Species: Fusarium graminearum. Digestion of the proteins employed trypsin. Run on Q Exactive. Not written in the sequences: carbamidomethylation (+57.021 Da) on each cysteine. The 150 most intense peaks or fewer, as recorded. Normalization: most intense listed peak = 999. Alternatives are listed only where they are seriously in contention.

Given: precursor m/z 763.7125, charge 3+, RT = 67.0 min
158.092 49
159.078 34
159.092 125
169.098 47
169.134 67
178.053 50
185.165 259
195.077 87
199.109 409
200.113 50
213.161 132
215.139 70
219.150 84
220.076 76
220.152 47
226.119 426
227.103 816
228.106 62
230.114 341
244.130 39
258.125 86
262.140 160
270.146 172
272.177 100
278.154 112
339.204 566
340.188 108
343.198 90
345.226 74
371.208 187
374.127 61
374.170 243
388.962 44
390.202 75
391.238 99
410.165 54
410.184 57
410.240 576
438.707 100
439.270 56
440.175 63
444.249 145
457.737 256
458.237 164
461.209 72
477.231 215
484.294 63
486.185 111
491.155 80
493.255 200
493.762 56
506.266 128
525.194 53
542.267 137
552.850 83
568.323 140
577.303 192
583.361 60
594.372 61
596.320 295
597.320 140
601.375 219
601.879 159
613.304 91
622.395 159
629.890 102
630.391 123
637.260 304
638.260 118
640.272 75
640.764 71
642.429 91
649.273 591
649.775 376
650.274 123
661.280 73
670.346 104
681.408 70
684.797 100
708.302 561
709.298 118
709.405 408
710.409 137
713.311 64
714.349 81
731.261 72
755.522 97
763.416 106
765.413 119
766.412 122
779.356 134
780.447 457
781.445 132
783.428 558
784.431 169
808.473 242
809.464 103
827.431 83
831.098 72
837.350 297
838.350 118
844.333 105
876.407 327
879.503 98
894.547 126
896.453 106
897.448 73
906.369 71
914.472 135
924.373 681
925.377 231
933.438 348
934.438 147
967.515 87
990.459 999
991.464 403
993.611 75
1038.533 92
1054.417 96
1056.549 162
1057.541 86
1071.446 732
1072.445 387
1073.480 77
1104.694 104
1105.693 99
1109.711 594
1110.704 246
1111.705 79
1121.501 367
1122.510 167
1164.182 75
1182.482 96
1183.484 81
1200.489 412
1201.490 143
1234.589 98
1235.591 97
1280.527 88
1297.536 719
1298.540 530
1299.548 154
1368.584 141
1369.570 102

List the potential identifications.
VLPQLAWLAPEFSEACSQDK
Confidence: 0.99

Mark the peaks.
ion	m/z
Imm-W	159.09
a2	185.17
b2	213.16
y4-H2O²⁺	230.11
y2-H2O	244.13
y2	262.14
int LPQ	339.20
int LAW	371.21
int PEF	374.17
y3	390.20
y7-H2O²⁺	410.17
int PQLA	410.24
int PEFS	461.21
y4	477.23
int LAWL	484.29
int CSQD	491.16
int PQLAW	596.32
int PQLAW isotope	597.32
b6	622.40
y5	637.26
y5 isotope	638.26
y11-H2O²⁺	640.27
y11-NH3²⁺	640.76
y11²⁺	649.27
y11²⁺ isotope	649.78
y11²⁺ 2nd isotope	650.27
y12²⁺	684.80
y6	708.30
int PQLAWL	709.41
int PQLAWL isotope	710.41
b7	808.47
y7	837.35
y7 isotope	838.35
y8-H2O	906.37
y8	924.37
y8 isotope	925.38
y17²⁺	990.46
y9-NH3	1054.42
y9	1071.45
y9 isotope	1072.45
y10-H2O	1182.48
y10-H2O isotope	1183.48
y10	1200.49
y10 isotope	1201.49
y11-NH3	1280.53
y11	1297.54
y11 isotope	1298.54
y11 2nd isotope	1299.55
y12	1368.58

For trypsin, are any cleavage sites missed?
No.